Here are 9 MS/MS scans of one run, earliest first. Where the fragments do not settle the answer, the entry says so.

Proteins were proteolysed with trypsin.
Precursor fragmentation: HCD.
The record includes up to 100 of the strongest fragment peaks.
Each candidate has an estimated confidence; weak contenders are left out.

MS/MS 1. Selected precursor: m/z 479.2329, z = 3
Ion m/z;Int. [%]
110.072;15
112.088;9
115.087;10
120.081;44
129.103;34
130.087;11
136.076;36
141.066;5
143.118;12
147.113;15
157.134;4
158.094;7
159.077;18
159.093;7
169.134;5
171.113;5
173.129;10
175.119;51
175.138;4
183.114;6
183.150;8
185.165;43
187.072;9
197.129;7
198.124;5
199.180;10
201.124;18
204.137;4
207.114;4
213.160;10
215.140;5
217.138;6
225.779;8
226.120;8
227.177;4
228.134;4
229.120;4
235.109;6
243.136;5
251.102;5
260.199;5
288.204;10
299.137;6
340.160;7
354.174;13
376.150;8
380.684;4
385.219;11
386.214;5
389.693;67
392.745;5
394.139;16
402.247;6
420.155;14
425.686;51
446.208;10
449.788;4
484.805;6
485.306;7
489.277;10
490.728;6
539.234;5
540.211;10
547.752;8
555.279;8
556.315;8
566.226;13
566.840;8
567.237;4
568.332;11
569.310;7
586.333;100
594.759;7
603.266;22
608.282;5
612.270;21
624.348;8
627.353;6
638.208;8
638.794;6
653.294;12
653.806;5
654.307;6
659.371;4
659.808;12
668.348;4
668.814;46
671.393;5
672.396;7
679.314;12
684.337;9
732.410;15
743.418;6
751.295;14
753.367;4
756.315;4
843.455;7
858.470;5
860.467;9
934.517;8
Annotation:
175.119 → y1 +R
288.204 → y2 +I
402.247 → y3 +N
489.277 → y4 +S
586.333 → y5 +P
490.728 → y9(2+)
547.752 → y10(2+) +N
612.270 → y11(2+) +E
668.814 → y12(2+) +L
446.208 → y12(3+)
213.160 → b2 +VL
158.094 → y1-NH3
385.219 → y3-NH3
569.310 → y5-NH3
539.234 → y10-NH3(2+)
603.266 → y11-H2O(2+)
659.808 → y12-H2O(2+)
185.165 → a2
299.137 → int. PSN
112.088 → imm R-NH3
Leading candidate: VLENLGADPSNIR + a calcium ion in place of two protons (+37.947 Da) (site open)
Estimated confidence: very likely, 90%
Precursor neutral mass: 1434.677 Da

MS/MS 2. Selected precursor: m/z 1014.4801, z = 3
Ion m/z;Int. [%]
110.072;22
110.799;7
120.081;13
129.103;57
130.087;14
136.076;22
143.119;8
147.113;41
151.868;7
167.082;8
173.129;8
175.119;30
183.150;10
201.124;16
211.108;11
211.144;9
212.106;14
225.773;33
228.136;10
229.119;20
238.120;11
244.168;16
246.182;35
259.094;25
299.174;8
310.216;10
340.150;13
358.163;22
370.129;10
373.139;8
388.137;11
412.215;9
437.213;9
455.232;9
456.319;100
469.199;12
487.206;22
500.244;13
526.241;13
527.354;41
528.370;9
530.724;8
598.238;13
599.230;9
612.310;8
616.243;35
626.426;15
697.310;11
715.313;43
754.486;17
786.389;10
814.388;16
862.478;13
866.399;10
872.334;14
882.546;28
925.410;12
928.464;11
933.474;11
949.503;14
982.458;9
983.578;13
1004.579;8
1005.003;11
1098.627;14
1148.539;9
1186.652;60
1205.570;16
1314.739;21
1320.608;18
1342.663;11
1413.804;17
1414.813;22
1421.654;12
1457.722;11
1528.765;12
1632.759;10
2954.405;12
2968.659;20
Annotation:
147.113 → y1 +K
246.182 → y2 +V
456.319 → y4 +PI
527.354 → y5 +A
626.426 → y6 +V
754.486 → y7 +Q
882.546 → y9 +GA
983.578 → y10 +T
1098.627 → y11 +D
1457.722 → y14 +DDE
1528.765 → y15 +A
229.119 → b2 +EV
358.163 → b3 +E
487.206 → b4 +E
616.243 → b5 +E
715.313 → b6 +V
814.388 → b7 +V
129.103 → y1-H2O
130.087 → y1-NH3
211.108 → b2-H2O
340.150 → b3-H2O
469.199 → b4-H2O
598.238 → b5-H2O
697.310 → b6-H2O
925.410 → b8-H2O
201.124 → a2
786.389 → a7
183.150 → int. PI-CO
211.144 → int. PI
212.106 → int. NP
228.136 → int. QV
259.094 → int. EE
299.174 → int. AQV
310.216 → int. PIV
370.129 → int. EEE-H2O
373.139 → int. EEN
388.137 → int. EEE
Leading candidate: EVEEEVVEENPSAAADDEDTGAQVAPIVK picked at isotope +1
Estimated confidence: very likely, 95%
Precursor neutral mass: 3040.418 Da (M+1 peak)

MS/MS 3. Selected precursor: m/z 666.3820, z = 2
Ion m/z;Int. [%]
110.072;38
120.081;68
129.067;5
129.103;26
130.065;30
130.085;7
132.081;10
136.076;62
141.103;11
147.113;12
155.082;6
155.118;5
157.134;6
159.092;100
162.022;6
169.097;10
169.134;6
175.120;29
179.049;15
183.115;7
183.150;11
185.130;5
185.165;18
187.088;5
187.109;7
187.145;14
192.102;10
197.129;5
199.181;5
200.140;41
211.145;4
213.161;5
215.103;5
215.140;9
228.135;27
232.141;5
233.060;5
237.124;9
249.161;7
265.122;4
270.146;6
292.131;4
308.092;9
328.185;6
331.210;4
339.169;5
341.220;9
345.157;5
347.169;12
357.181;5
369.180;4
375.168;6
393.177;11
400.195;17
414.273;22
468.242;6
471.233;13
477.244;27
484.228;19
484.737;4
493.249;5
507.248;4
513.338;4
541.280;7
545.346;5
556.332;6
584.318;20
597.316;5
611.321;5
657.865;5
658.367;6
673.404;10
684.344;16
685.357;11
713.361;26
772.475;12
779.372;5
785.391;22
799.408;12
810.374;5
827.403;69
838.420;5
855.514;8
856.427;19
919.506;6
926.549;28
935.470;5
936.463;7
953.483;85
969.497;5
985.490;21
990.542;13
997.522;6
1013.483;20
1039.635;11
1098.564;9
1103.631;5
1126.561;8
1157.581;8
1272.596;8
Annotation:
175.120 → y1 +R
232.141 → y2 +G
331.210 → y3 +V
545.346 → y5 +TI
673.404 → y6 +Q
772.475 → y7 +V
919.506 → y8 +M[Oxidation]
990.542 → y9 +A
1103.631 → y10 +I
228.135 → b2 +NL
341.220 → b3 +I
658.367 → b6 +AM[Oxidation]V
855.514 → y8-CH4SO
926.549 → y9-CH4SO
1039.635 → y10-CH4SO
541.280 → b5-H2O
200.140 → a2
Leading candidate: NLIAM[Oxidation]VQTIVGR picked at isotope +1
Estimated confidence: very likely, 90%
Precursor neutral mass: 1330.749 Da (M+1 peak)

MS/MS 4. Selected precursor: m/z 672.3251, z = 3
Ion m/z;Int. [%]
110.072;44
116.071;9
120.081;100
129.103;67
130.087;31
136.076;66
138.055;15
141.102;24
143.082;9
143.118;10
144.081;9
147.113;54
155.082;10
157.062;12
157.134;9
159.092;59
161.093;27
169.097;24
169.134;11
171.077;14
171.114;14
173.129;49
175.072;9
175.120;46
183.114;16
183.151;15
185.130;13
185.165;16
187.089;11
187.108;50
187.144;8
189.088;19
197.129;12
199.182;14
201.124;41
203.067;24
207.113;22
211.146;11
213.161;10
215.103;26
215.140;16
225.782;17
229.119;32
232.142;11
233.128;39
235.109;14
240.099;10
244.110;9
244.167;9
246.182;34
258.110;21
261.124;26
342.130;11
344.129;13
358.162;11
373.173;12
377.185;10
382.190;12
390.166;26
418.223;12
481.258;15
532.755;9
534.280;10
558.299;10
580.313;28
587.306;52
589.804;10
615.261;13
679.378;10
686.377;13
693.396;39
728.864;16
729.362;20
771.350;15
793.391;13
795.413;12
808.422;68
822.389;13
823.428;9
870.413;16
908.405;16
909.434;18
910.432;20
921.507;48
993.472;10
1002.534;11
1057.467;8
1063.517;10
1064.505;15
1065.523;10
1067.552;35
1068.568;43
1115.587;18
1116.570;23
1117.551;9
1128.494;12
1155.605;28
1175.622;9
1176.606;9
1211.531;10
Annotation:
147.113 → y1 +K
246.182 → y2 +V
587.306 → y5 +PED
686.377 → y6 +V
823.428 → y7 +H
1067.552 → y9 +PF
534.280 → y9(2+)
728.864 → y12(2+) +PYE
203.067 → b2 +SN[Deamidated]
373.173 → b4 +LG
129.103 → y1-H2O
130.087 → y1-NH3
589.804 → y10-H2O(2+)
175.072 → a2
342.130 → int. PED
382.190 → int. PFH
390.166 → int. PYE
481.258 → int. PFHV
771.350 → int. PYEPFH
110.072 → imm H
120.081 → imm F
136.076 → imm Y
159.092 → imm W
729.362 → y12(2+)+i
Leading candidate: SN[Deamidated]LGWPYEPFHVPEDVK
Estimated confidence: near certain, 98%
Precursor neutral mass: 2013.953 Da

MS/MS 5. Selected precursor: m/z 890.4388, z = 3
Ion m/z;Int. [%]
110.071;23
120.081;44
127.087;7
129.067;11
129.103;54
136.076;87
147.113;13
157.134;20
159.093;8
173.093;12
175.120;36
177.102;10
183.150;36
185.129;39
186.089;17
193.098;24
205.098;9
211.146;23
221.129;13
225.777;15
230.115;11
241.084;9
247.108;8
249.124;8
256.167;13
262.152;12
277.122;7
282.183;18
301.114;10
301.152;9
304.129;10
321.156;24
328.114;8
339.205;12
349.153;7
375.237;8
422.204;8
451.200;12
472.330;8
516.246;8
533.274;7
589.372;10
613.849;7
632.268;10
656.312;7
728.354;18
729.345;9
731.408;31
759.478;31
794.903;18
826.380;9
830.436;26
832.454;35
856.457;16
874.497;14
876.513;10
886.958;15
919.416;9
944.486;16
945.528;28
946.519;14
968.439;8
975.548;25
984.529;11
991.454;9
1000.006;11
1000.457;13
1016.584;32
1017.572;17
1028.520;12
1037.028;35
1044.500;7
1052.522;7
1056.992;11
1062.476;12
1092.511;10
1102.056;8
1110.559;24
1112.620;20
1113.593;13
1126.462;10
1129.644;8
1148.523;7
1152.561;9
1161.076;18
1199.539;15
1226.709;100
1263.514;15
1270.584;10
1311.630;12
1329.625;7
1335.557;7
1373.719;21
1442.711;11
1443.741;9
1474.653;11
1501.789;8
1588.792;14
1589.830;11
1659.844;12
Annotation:
175.120 → y1 +R
262.152 → y2 +S
375.237 → y3 +I
589.372 → y5 +TL
759.478 → y7 +GL
874.497 → y8 +N[Deamidated]
975.548 → y9 +T
1112.620 → y10 +H
1373.719 → y12 +FN
1501.789 → y13 +Q
1588.792 → y14 +S
794.903 → y14(2+)
1659.844 → y15 +A
830.436 → y15(2+)
886.958 → y16(2+) +I
944.486 → y17(2+) +D
1037.028 → y19(2+) +GQ
1110.559 → y20(2+) +F
1161.076 → y21(2+) +T
129.067 → b2 +GA
186.089 → b3 +G
349.153 → b4 +Y
1000.006 → y18-NH3(2+)
1028.520 → y19-NH3(2+)
1102.056 → y20-NH3(2+)
1152.561 → y21-NH3(2+)
321.156 → a4
301.114 → int. GQD
110.071 → imm H
120.081 → imm F
136.076 → imm Y
Leading candidate: GAGYTFGQDIASQFNHTN[Deamidated]GLTLISR
Estimated confidence: near certain, 99%
Precursor neutral mass: 2668.295 Da

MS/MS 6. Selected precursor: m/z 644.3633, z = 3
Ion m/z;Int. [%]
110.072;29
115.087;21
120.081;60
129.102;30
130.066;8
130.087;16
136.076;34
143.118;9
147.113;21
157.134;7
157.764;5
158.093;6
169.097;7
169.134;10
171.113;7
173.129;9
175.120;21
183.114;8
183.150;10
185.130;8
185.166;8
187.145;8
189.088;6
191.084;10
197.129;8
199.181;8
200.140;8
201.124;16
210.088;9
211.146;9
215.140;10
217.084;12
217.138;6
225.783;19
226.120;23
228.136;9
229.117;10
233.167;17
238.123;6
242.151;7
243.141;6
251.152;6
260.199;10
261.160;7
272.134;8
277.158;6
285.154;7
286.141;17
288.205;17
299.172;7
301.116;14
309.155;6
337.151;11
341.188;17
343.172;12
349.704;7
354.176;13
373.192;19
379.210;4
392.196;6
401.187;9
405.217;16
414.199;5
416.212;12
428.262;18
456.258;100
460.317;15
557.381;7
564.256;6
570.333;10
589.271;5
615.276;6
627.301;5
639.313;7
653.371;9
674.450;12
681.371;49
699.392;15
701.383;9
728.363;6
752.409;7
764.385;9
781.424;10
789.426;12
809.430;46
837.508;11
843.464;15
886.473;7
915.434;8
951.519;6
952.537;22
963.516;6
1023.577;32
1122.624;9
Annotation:
147.113 → y1 +K
260.199 → y2 +L
187.145 → y3(2+) +L
460.317 → y4 +S
674.450 → y6 +TL
837.508 → y7 +Y
952.537 → y8 +D
1023.577 → y9 +A
272.134 → b2 +DR
343.172 → b3 +A
456.258 → b4 +L
277.158 → b5(2+) +P
681.371 → b6 +Q
341.188 → b6(2+)
809.430 → b7 +Q
405.217 → b7(2+)
129.102 → y1-H2O
130.087 → y1-NH3
428.262 → a4
653.371 → a6
286.141 → int. VAD
299.172 → int. QVA
354.176 → int. PQQ
414.199 → int. QVAD
639.313 → int. PQQVAD
136.076 → imm Y
Leading candidate: DRALPQQVADYTLSLLK
Estimated confidence: likely, 75%
Precursor neutral mass: 1930.068 Da

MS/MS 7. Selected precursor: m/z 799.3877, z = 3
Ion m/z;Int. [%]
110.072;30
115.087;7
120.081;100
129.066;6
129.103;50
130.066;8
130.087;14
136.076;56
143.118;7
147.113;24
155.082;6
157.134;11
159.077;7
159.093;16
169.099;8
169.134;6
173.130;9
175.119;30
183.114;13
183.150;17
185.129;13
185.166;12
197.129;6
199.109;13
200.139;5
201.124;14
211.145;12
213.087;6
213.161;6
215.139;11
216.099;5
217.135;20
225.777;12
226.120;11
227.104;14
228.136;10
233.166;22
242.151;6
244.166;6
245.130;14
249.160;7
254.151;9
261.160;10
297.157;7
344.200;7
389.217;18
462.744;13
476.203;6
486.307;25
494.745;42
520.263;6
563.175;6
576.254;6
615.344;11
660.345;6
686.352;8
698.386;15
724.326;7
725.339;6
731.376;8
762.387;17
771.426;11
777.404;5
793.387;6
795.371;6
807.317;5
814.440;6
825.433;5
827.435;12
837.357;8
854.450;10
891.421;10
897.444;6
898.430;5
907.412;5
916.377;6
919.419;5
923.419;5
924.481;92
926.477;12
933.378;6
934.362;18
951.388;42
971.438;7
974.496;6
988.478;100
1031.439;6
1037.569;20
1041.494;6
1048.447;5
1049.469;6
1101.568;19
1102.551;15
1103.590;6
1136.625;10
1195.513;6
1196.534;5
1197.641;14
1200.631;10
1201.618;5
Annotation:
175.119 → y1 +R
486.307 → y4 +PTL
615.344 → y5 +E
762.387 → y6 +M[Oxidation]
891.421 → y7 +E
988.478 → y8 +P
494.745 → y8(2+)
1101.568 → y9 +I
1200.631 → y10 +V
261.160 → b2 +FL
389.217 → b3 +Q
520.263 → b4 +M
837.357 → b7 +SDD
951.388 → b8 +N
1048.447 → b9 +P
1195.513 → b10 +F
698.386 → y6-CH4SO
924.481 → y8-CH4SO
971.438 → y8-NH3
462.744 → y8-CH4SO(2+)
1037.569 → y9-CH4SO
933.378 → b8-H2O
934.362 → b8-NH3
233.166 → a2
793.387 → parent-NH3(3+)
344.200 → int. PFV
120.081 → imm F
Leading candidate: FLQMSDDNPFVIPEM[Oxidation]EPTLR picked at isotope +1
Estimated confidence: near certain, 99%
Precursor neutral mass: 2395.141 Da (M+1 peak)

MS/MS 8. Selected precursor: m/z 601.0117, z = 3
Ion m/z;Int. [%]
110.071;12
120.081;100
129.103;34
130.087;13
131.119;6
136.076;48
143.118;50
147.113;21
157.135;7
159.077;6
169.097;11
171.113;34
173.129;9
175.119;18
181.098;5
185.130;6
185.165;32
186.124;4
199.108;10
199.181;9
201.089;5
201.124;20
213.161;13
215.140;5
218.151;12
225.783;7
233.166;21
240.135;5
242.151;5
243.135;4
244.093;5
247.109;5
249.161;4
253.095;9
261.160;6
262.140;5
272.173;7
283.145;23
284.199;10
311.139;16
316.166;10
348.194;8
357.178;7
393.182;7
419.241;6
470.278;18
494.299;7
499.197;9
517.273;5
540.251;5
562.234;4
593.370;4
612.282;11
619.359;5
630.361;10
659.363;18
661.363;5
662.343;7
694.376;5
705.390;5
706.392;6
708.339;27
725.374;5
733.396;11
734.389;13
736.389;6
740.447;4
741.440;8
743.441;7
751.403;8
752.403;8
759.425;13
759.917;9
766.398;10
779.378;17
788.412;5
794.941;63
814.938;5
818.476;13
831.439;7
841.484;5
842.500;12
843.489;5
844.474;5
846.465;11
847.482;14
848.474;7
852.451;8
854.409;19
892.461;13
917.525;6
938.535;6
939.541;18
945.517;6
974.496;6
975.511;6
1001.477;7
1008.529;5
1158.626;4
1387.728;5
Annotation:
175.119 → y1 +R
517.273 → y4 +ENV
630.361 → y5 +L
743.441 → y6 +L
659.363 → y12(2+)
759.425 → y14(2+) +SL
794.941 → y15(2+) +A
844.474 → y16(2+) +V
213.161 → b2 +LV
284.199 → b3 +A
945.517 → b10
185.165 → a2
Leading candidate: LVASLPEGGVLLLENVR and a sodium ion in place of a proton (+21.982 Da), position not fixed by the fragments
Estimated confidence: very likely, 90%
Precursor neutral mass: 1800.013 Da

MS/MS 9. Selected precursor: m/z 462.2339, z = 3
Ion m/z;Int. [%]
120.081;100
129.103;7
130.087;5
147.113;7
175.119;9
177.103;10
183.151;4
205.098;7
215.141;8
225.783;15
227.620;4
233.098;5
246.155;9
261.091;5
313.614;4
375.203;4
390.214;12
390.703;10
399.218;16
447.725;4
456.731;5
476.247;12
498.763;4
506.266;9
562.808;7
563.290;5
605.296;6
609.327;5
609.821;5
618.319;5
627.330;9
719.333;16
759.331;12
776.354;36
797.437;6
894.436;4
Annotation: no assignments
Leading candidate: unidentified
Precursor neutral mass: 1383.680 Da